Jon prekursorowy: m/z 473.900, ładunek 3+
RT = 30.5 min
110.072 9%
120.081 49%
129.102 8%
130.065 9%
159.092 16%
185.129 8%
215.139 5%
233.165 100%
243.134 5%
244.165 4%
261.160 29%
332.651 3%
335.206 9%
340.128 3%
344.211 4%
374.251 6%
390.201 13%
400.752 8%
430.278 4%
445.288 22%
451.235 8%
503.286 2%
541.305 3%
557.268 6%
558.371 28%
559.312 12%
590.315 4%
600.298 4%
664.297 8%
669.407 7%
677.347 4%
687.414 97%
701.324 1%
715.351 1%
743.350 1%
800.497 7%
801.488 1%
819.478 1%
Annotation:
390.201  y3 +DQK
503.286  y4 +L
590.315  y5 +S
677.347  y6 +S
557.268  b5
743.350  b6 +W
129.102  y1-H2O
715.351  a6
159.092  immonium W
ID: ERPSSWSSLDQK (prob. 90%)
Mods: none | Chemical formula: C60H94N18O22 | Calculated monoisotopic mass: 1418.6790 Da | Share of listed intensity explained: 11% | Cleavages seen: 5 of 11 | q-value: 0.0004 | From protein: Protein Shroom3 (Shroom3, Q9QXN0) | Location: 399-410 | Organism: Mus musculus | Residues the ladder does not order: E1-S5, D10-K12

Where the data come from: Taxon: Mus musculus. Conditions of this sample: material: nuclear extract; extract: GFP-trap immunoprecipitate. The protease used was trypsin. Recorded with HCD fragmentation (instrument: Q Exactive HF-X).